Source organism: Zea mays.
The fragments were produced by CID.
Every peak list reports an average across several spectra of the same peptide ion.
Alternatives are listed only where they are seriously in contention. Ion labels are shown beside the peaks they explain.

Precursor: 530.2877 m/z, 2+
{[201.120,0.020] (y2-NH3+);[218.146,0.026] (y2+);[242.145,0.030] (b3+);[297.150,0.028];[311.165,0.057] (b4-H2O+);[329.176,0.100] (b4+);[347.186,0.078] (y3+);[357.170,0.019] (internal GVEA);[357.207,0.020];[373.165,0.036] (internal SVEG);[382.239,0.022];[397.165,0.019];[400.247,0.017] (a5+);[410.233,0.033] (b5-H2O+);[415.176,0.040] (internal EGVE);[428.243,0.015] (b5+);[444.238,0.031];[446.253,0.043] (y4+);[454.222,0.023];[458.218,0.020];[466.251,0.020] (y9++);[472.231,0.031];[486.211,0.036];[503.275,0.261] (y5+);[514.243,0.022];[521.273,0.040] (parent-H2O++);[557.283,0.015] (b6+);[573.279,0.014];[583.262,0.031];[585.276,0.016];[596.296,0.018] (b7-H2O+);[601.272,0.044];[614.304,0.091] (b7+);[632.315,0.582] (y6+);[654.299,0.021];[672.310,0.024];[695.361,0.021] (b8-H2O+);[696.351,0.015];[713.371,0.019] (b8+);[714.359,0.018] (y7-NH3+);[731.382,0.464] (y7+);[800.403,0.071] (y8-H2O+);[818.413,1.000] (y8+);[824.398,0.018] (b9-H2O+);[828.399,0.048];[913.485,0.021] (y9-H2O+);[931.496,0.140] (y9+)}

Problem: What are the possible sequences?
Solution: GALSVEGVEAK
How sure: 0.99
Not ruled out: none

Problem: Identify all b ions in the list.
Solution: b3, b4, b5, b6, b7 and b8.

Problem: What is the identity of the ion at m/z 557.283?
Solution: The ion at m/z 557.283 is b6+, corresponding to the first 6 residues (GALSVE), charge 1+.